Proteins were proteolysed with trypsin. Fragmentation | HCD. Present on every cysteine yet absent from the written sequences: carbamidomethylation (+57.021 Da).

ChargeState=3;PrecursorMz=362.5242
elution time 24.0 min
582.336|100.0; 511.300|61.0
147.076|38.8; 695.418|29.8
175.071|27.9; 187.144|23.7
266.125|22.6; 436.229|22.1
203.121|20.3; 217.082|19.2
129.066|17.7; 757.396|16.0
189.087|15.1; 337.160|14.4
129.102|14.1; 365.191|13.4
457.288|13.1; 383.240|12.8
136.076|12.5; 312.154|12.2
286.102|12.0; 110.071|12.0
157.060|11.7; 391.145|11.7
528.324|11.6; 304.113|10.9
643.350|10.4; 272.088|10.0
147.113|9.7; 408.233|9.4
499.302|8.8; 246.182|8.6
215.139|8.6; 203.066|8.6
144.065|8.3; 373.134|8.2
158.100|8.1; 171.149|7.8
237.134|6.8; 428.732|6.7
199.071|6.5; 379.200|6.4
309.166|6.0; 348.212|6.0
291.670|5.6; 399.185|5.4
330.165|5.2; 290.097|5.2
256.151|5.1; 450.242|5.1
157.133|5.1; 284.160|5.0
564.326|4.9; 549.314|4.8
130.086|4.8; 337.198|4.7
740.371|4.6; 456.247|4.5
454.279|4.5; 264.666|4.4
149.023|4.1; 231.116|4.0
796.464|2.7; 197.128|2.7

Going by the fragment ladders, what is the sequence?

The precursor's neutral mass is 1084.551 Da, given m/z 362.5242 and charge 3+.

y ladder as read from the C-terminus, with water plus a proton (19.018) as the base:
y1 147.113: +128.095 = K
y2 246.182: +99.069 = V
y3 383.240: +137.058 = H
y4 454.279: +71.039 = A
y5 511.300: +57.021 = G
y6 582.336: +71.036 = A
y7 695.418: +113.082 = L/I
y8 796.464: +101.046 = T
Gap from the last y ion to MH+: 289.09 = residues not identified by this step

b ladder, starting at 1.007 for a proton, read from the N-terminus:
b2 175.071: +174.064 = a mass that would fit S + S
b3 290.097: +115.026 = D
b4 391.145: +101.048 = T

The steps fix [174.064]DTLAGAHVK, where a mass stands for residues that they leave open. L is written for L/I.

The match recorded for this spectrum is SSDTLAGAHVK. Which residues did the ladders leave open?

The gap of 174.064 is SS, calculated 174.064.
Calculated mass 1084.551 Da; observed 1084.551 Da.

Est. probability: 99%
Assigned peaks: [(110.071, "imm(H)"), (129.066, "AG internal"), (129.102, "y1-H2O"), (130.086, "y1-NH3"), (147.076, "a2"), (147.113, "y1"), (157.060, "b2-H2O"), (175.071, "b2"), (187.144, "TL-CO internal"), (189.087, "DT-CO internal"), (197.128, "TL-H2O internal"), (199.071, "DT-H2O internal"), (203.066, "SD internal"), (215.139, "TL internal"), (217.082, "DT internal"), (237.134, "HV internal"), (246.182, "y2"), (256.151, "y5++"), (266.125, "GAH internal"), (272.088, "b3-H2O"), (286.102, "SDT-H2O internal"), (290.097, "b3"), (291.670, "y6++"), (304.113, "SDT internal"), (312.154, "DTL-H2O internal"), (330.165, "DTL internal"), (337.160, "AGAH internal"), (348.212, "y7++"), (365.191, "GAHV internal"), (373.134, "b4-H2O"), (383.240, "y3"), (391.145, "b4"), (454.279, "y4"), (456.247, "y9++"), (511.300, "y5"), (582.336, "y6"), (695.418, "y7"), (796.464, "y8")]